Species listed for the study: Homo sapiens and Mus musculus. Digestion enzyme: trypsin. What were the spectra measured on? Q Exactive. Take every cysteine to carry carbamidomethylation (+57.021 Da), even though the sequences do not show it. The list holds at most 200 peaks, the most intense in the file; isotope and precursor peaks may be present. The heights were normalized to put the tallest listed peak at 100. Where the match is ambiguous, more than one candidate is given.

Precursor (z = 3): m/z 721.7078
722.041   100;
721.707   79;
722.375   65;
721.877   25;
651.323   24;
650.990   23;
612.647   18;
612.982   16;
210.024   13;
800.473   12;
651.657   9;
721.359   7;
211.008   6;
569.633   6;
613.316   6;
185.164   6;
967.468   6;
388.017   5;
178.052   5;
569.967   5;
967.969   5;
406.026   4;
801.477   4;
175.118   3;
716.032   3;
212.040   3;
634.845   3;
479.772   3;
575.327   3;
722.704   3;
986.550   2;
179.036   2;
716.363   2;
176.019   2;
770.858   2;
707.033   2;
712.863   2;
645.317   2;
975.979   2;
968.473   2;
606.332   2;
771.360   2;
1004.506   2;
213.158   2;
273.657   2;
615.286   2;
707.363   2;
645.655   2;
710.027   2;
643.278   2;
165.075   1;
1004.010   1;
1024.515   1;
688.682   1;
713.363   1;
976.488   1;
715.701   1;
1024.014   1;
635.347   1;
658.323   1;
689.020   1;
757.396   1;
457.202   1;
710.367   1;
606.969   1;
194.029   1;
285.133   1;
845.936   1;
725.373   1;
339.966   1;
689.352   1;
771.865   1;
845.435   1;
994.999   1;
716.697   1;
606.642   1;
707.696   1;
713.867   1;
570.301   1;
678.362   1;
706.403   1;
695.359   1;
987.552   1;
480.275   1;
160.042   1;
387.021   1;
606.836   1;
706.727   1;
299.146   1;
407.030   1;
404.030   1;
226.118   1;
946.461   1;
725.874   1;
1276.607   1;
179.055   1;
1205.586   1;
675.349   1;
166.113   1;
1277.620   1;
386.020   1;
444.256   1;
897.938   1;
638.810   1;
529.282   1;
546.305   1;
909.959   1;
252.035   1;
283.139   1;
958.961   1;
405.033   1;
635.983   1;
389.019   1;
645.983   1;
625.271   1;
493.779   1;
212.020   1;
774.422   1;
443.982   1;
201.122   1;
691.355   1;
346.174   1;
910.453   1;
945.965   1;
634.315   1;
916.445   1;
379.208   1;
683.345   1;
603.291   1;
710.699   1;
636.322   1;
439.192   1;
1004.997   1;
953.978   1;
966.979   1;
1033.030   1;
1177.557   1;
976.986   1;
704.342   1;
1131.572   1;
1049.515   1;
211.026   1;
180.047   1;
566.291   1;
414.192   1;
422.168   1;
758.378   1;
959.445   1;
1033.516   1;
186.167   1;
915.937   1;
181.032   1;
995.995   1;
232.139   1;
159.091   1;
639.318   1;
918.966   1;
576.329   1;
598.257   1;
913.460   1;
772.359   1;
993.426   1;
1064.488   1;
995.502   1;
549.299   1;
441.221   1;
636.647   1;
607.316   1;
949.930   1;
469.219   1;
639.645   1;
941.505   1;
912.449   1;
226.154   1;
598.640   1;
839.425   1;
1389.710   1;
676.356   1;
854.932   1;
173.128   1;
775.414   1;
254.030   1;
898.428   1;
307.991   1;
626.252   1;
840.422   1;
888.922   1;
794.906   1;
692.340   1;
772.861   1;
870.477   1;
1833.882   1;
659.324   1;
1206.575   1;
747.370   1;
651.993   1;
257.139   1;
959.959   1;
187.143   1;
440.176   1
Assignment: VLN[+0.9840]ETRAQYEALVETNRR - probable, 85%; else something unlisted - outside chance, 15%
Modifications: deamidation on N3
Calculated monoisotopic mass: 2162.1080 Da
Matched intensity: 67%
Cleavages seen: 12 of 17
Residues the ladder does not order: E4-R6, A7-Q8, Y9-E10, T15-N16
Assigned peaks: 175.118 is y1; 166.113 is y2^2; 546.305 is y4; 273.657 is y4^2; 675.349 is y5; 774.422 is y6; 444.256 is y7^2; 479.772 is y8^2; 725.373 is y12^2; 612.647 is y15^3; 975.979 is y16^2; 650.990 is y16^3; 688.682 is y17^3; 213.158 is b2; 913.460 is b8; 603.291 is b10^2; 1276.607 is b11; 638.810 is b11^2; 994.999 is b17^2; 529.282 is y4-NH3; 658.323 is y5-NH3; 757.396 is y6-NH3; 870.477 is y7-NH3; 941.505 is y8-NH3; 794.906 is y13-NH3^2; 845.435 is y14-NH3^2; 909.959 is y15-NH3^2; 966.979 is y16-H2O^2; 967.468 is y16-NH3^2; 1024.014 is y17-NH3^2; 185.164 is a2; 715.701 is precursor-H2O^3; 716.032 is precursor-NH3^3; 721.707 is precursor^3; 186.167 is a2 13C; 480.275 is y8^2 13C; 612.982 is y15^3 13C; 613.316 is y15^3 13C2; 639.318 is b11^2 13C; 651.323 is y16^3 13C; 651.657 is y16^3 13C2; 651.993 is y16^3 13C3; 659.324 is y5-NH3 13C; 676.356 is y5 13C; 689.020 is y17^3 13C; 689.352 is y17^3 13C2; 716.363 is precursor-NH3^3 13C; 716.697 is precursor-NH3^3 13C2; 722.041 is precursor^3 13C; 722.375 is precursor^3 13C2; 722.704 is precursor^3 13C3; 725.874 is y12^2 13C; 845.936 is y14-NH3^2 13C; 910.453 is y15-NH3^2 13C; 967.969 is y16-NH3^2 13C; 968.473 is y16-NH3^2 13C2; 976.488 is y16^2 13C; 976.986 is y16^2 13C2; 995.502 is b17^2 13C; 995.995 is b17^2 13C2; 1024.515 is y17-NH3^2 13C; 1277.620 is b11 13C